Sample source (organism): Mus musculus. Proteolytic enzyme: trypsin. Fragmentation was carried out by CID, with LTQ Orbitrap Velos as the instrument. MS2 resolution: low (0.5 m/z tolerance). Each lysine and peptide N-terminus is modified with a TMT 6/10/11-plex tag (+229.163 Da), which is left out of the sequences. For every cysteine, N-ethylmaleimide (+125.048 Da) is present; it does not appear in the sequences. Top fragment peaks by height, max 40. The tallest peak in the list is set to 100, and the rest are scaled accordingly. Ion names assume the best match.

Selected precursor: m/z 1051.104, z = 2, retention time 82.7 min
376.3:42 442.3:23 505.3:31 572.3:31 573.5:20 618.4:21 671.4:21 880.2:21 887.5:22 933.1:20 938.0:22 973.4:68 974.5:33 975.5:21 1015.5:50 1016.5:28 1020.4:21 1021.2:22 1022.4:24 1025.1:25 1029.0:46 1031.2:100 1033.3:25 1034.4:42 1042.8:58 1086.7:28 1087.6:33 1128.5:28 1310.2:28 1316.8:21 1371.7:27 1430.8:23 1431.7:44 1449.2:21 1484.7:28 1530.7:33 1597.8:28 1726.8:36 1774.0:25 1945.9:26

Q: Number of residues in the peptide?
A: It contains 14 residues.

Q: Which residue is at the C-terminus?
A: K = lysine.

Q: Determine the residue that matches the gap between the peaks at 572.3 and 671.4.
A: The gap is 99.1, which matches valine (V), residue mass 99.1.

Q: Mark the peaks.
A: 973.4 = y6, 1015.5 = b7, 376.3 = y1, 974.5 = y6 isotope, 572.3 = b3, 505.3 = y2, 1128.5 = b8, 1086.7 = y7, 1016.5 = b7 isotope, 1430.8 = y10, 887.5 = y13++, 618.4 = y3, 1316.8 = y9, 671.4 = b4

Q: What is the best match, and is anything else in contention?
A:
1. VNEVNTEINQLIEK (confidence 99%)

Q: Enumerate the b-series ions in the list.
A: b3, b4, b7 and b8.

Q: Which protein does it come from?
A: Intraflagellar transport protein 81 homolog (Ift81, O35594), residues 316 to 329.

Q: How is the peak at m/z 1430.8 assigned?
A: The identity of the m/z 1430.8 peak is y10: the last 10 residues (NTEINQLIEK), charge 1+.